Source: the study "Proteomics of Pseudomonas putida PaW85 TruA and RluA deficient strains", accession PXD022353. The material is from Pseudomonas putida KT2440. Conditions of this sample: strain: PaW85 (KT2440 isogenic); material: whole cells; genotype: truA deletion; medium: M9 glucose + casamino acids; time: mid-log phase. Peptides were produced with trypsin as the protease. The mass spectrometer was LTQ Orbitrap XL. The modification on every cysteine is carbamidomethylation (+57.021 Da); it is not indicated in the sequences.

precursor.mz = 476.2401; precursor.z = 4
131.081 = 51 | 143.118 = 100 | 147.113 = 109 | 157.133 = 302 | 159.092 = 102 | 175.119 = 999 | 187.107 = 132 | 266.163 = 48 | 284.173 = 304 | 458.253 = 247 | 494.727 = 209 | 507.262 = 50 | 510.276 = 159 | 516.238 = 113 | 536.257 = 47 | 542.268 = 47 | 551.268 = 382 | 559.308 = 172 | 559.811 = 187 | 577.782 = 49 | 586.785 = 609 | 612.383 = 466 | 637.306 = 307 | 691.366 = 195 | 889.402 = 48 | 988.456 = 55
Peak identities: y9++ 586.79; y8++ 551.27; y10++ 637.31; y2 284.17; y7++ 494.73; y1 147.11; a2 143.12; y7 988.46; y9-H2O++ 577.78; y2-H2O 266.16; y8-H2O++ 542.27
Potential peptides:
#1 LGVMDLTAICLCRDHK - probable, 90%
PTMs: only the fixed ones; Mass error: -0.4 ppm; Backbone bonds with an ion: 6 of 15; Protein: Uridylate kinase (pyrH, Q88MH8); Residues: 200-215; Protein's organism: Pseudomonas putida; Neutral mass: 1900.931 Da